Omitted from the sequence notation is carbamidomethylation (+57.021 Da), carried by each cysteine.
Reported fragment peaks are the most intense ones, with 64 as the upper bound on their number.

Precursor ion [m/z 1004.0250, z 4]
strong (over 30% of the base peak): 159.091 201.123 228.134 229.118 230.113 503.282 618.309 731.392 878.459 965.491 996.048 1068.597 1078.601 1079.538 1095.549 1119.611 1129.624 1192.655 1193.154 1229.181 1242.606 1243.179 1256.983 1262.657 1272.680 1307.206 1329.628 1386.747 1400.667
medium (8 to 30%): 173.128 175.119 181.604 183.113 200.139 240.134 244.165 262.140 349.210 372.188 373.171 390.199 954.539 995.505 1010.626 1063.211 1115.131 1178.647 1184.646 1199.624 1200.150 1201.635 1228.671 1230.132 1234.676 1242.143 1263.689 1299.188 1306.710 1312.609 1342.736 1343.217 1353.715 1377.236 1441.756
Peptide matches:
* IDPSTAQIRPYAVAAVLRNVTFTQASYNSFIDLQDK [90%]
Molecular formula: C180H282N48O56
Theoretical neutral mass: 4012.0694 Da
Precursor error: +0.4 ppm
Backbone bonds with an ion: 17 of 35
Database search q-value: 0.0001
Protein match: Phenylalanine--tRNA ligase beta subunit (beta-PheRS, Q9VCA5)
Location: 110-145
Measured neutral mass: 4012.071 Da
Ion assignments:
mz,ion
262.140,y2
390.199,y3
503.282,y4
618.309,y5
731.392,y6
878.459,y7
965.491,y8
1079.538,y9
1242.606,y10
1329.628,y11
1400.667,y12
1230.132,y21++
1063.211,y28+++
229.118,b2
1068.597,b20++
1192.655,b22++
1243.179,b23++
1307.206,b24++
1342.736,b25++
372.188,y3-H2O
373.171,y3-NH3
1312.609,y11-NH3
1234.676,b23-NH3++
1377.236,b26-H2O++
201.123,a2
230.113,int. TQ
1193.154,b22++ M+1

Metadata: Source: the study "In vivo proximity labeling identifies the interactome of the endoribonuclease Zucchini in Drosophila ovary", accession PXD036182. The sample under study is from Drosophila melanogaster. Recorded for this sample: material: ovary; genotype: transgenic Zucchini-TurboID; treatment: bait: Zucchini-TurboID; extract: streptavidin-enriched biotinylated peptides. The protease here was trypsin. The measurements used Orbitrap Eclipse as the mass spectrometer and HCD for fragmentation.